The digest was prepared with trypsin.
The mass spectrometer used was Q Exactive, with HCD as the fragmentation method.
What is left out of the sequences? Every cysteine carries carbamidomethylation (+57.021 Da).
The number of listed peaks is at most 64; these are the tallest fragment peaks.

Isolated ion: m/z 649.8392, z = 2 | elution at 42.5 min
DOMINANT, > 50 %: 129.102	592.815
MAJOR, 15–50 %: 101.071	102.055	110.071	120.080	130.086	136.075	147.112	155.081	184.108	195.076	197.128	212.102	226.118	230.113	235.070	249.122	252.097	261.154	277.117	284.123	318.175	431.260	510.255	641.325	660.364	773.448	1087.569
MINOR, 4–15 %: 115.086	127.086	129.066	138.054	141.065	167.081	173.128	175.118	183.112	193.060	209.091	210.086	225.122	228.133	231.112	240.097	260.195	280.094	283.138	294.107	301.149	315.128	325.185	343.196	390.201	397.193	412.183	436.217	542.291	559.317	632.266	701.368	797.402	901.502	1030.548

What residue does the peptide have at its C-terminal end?
K, that is, lysine.

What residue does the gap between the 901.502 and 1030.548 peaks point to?
The interval measures 129.046 and matches glutamate (E), residue mass 129.043.

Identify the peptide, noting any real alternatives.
{"NPGEQLTQLGNK": "99%"}

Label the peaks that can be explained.
147.112 y1+; 261.154 y2+; 318.175 y3+; 431.260 y4+; 559.317 y5+; 660.364 y6+; 773.448 y7+; 901.502 y8+; 1030.548 y9+; 1087.569 y10+; 592.815 y11++; 212.102 b2+; 129.102 y1-H2O+; 130.086 y1-NH3+; 301.149 y3-NH3+; 542.291 y5-NH3+; 195.076 b2-NH3+; 252.097 b3-NH3+; 184.108 a2+; 641.325 p-NH3++; 284.123 PGE internal; 315.128 GEQ internal; 325.185 QLT-H2O internal; 343.196 QLT internal; 412.183 PGEQ internal; 101.071 imm(Q); 102.055 imm(E)

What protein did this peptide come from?
Calcium-transporting ATPase (Bma-mca-3, A0A0J9XRD9), residues 496 to 507.

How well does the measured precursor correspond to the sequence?
Against the calculated m/z of 649.8386, the error is +0.9 ppm.

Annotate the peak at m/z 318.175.
Ion: y3+. m/z: 318.175. Corresponds to the last 3 residues (GNK), charge 1+.